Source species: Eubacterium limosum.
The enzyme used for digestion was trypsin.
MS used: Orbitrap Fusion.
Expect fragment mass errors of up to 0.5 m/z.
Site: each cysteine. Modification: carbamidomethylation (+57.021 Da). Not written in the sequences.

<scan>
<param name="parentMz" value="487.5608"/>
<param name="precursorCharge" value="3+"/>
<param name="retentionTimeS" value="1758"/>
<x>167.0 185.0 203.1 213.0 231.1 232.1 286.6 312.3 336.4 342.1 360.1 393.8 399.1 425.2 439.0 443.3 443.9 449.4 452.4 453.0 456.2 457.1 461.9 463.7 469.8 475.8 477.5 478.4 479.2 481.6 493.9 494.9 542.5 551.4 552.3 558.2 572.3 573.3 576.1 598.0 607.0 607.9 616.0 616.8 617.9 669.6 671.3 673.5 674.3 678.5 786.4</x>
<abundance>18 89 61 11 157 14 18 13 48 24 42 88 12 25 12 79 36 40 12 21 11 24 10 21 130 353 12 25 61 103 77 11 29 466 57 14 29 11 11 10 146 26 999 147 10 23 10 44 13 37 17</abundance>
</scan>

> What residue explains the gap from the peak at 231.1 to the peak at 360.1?
The gap is 129.0, which matches glutamate (E), residue mass 129.0.

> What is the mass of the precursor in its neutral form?
1459.661 Da, which is the difference m/z − 1.00728 multiplied by 3.

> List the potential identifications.
- DDEDTVDVFIHR, 99%

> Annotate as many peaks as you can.
a2 203.1
b2 231.1
y5^2 336.4
b3-H2O 342.1
b3 360.1
y6^2 393.8
y3 425.2
b4-H2O 457.1
precursor-H2O^3 481.6
y8^2 493.9
y9^2 551.4
y4 572.3
y4 isotope 573.3
y10-H2O^2 607.0
y10^2 616.0
y11^2 673.5